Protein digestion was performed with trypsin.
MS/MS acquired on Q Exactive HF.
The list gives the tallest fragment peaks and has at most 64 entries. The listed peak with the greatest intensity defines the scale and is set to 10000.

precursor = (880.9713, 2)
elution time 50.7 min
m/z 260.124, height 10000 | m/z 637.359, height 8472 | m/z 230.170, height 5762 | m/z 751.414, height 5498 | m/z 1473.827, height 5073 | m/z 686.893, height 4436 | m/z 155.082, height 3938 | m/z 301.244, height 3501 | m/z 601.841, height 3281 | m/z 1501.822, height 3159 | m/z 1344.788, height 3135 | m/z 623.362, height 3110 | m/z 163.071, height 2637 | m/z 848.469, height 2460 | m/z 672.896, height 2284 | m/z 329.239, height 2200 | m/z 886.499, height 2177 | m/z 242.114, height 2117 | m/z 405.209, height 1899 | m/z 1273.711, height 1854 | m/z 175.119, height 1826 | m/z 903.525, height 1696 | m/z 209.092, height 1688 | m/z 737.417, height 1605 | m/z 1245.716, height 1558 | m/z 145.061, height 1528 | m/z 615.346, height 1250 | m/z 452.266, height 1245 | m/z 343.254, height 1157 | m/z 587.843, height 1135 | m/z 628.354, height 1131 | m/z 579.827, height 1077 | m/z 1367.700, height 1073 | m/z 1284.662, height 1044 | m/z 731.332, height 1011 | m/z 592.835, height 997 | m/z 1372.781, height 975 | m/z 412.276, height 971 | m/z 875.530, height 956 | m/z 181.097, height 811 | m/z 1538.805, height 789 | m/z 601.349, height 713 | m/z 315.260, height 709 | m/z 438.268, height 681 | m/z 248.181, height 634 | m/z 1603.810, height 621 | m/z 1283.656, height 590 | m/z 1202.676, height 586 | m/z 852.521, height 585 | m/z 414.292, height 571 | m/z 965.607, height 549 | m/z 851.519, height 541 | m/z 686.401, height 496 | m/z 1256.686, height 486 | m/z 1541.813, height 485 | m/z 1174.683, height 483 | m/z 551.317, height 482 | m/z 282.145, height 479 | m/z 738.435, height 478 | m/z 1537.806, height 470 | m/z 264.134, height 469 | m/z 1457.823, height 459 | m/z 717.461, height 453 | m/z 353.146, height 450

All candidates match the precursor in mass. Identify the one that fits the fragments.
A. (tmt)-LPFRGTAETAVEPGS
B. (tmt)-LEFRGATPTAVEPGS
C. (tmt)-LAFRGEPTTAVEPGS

(tmt)-LAFRGEPTTAVEPGS, labeled C.

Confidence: confident, 99%
Peak labels: 145.061 (y2-H2O), 155.082 (internal-PG), 163.071 (y2), 230.170 (tag ion), 242.114 (y3-H2O), 260.124 (y3), 315.260 (a1), 343.254 (b1), 414.292 (b2), 551.317 (b8++), 592.835 (b9-H2O++), 601.841 (b9++), 628.354 (b10-H2O++), 637.359 (b10++), 686.893 (b11++), 717.461 (b4), 751.414 (b12++), 875.530 (a6), 886.499 (b6-NH3), 903.525 (b6), 1174.683 (a9), 1202.676 (b9), 1245.716 (a10), 1256.686 (b10-NH3), 1273.711 (b10), 1344.788 (a11), 1372.781 (b11), 1473.827 (a12), 1501.822 (b12)